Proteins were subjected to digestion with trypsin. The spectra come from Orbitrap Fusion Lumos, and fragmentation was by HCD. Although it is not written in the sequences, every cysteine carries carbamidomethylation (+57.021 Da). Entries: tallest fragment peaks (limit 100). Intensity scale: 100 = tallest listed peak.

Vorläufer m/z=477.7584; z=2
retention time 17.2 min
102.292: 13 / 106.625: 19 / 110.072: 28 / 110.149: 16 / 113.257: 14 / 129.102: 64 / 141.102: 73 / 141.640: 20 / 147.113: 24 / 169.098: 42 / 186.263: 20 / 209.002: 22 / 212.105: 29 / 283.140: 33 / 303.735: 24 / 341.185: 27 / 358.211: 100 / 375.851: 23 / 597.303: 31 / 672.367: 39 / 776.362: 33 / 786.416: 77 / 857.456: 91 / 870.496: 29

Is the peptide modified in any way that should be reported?
No modifications to list.

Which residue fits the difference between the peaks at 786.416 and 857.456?
Measured gap 71.040 versus residue mass 71.037: a match to alanine (A).

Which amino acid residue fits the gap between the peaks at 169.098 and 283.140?
For a gap of 114.042, the match is asparagine (N), with residue mass 114.043.

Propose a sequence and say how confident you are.
PANSLNPNK
Chance of being right: 99%

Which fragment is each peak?
- y1-H2O, 129.102
- a2, 141.102
- y1, 147.113
- b2, 169.098
- int(NP), 212.105
- b3, 283.140
- y3-NH3, 341.185
- y3, 358.211
- b6, 597.303
- y6, 672.367
- y7, 786.416
- y8, 857.456

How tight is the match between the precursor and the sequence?
Theoretical m/z 477.7538; mass error +9.6 ppm.

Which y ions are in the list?
y1, y3, y6, y7 and y8.

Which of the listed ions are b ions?
b2, b3 and b6.